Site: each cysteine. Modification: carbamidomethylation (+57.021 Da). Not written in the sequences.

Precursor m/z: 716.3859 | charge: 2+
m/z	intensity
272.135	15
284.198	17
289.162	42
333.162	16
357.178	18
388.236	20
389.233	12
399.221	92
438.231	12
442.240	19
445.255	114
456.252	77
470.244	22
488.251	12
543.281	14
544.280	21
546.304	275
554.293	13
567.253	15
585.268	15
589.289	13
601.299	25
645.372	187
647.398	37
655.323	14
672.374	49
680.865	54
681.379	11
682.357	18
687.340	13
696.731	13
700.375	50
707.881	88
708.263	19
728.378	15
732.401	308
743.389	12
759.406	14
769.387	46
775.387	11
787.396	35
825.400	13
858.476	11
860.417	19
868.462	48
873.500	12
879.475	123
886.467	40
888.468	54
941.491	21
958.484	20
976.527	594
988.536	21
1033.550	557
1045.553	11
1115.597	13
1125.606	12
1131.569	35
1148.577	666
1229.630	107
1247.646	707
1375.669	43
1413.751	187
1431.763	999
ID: ALVDGPFSVTGVNR
Match probability: 99%
Alternatives: none found
Modifications: none | Formula: C63H102N18O20 | Theoretical neutral mass: 1430.7518 Da | Bonds covered: 12 of 13 | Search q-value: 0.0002 | Source protein: 60S ribosomal protein L14-2 (AM587_10013705, W2FP08) | Organism: Phytophthora nicotianae | Precursor neutral mass: 1430.757 Da
Peak labels:
272.135	15	y_2-NH3
284.198	17	b_3
289.162	42	y_2
333.162	16	?
357.178	18	?
388.236	20	y_3
389.233	12	?
399.221	92	b_4
438.231	12	b_5-H2O
442.240	19	?
445.255	114	y_4
456.252	77	b_5
470.244	22	?
488.251	12	?
543.281	14	?
544.280	21	?
546.304	275	y_5
554.293	13	?
567.253	15	?
585.268	15	?
589.289	13	?
601.299	25	?
645.372	187	y_6
647.398	37	?
655.323	14	?
672.374	49	a_7
680.865	54	y_13²⁺
681.379	11	?
682.357	18	b_7-H2O
687.340	13	?
696.731	13	?
700.375	50	b_7
707.881	88	prec-NH3²⁺
708.263	19	?
728.378	15	?
732.401	308	y_7
743.389	12	?
759.406	14	a_8
769.387	46	b_8-H2O
775.387	11	?
787.396	35	b_8
825.400	13	?
858.476	11	a_9
860.417	19	?
868.462	48	b_9-H2O
873.500	12	?
879.475	123	y_8
886.467	40	b_9
888.468	54	?
941.491	21	?
958.484	20	?
976.527	594	y_9
988.536	21	?
1033.550	557	y_10
1045.553	11	?
1115.597	13	?
1125.606	12	b_12-H2O
1131.569	35	y_11-NH3
1148.577	666	y_11
1229.630	107	y_12-H2O
1247.646	707	y_12
1375.669	43	?
1413.751	187	?
1431.763	999	prec

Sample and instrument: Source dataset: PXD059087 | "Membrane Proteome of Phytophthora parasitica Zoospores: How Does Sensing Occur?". The sample comes from Phytophthora nicotianae. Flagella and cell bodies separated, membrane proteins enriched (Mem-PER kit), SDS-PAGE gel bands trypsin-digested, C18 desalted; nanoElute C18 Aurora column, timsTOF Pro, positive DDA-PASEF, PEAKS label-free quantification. Sample details: material: zoospore flagella membrane fraction; time: zoospore stage; medium: V8 liquid medium, then 2% water agar for 7 days, zoospores released in water; extract: membrane-enriched (Mem-PER), SDS-PAGE gel band in-gel tryptic digest. Cleaved with trypsin. Measured on timsTOF Pro.